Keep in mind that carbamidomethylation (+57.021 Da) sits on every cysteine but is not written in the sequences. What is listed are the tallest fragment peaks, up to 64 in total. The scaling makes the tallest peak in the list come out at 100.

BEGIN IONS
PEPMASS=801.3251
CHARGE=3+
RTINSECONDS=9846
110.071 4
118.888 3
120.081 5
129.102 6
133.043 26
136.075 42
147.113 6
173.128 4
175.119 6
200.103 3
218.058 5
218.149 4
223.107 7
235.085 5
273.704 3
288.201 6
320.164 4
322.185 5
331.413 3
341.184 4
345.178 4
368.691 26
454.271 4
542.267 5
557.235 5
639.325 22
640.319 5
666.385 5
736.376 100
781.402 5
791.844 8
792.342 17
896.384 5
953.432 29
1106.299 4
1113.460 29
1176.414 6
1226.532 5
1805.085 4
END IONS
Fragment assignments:
120.08: imm F
133.04: imm C(cam)
136.08: imm Y
175.12: y1
218.06: int. GC
223.11: a2
320.16: y5^2+
322.19: y2
368.69: y6^2+
542.27: y4
557.24: y9^2+
639.33: y5
736.38: y6
953.43: y8
1113.46: y9
1176.41: b11
1226.53: y10
Candidate sequences: {"SYGCSNTEGGYLCGCPPGYFR": "90%"}
Elemental formula: C102H144N28O34S3
Error: -1.1 ppm
Intensity explained: 74%
Backbone bonds with an ion: 8 of 20
Protein's organism: Homo sapiens

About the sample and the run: In terms of species, the sample is from Homo sapiens. Conditions of this sample: fraction: 05. Frag. method: HCD.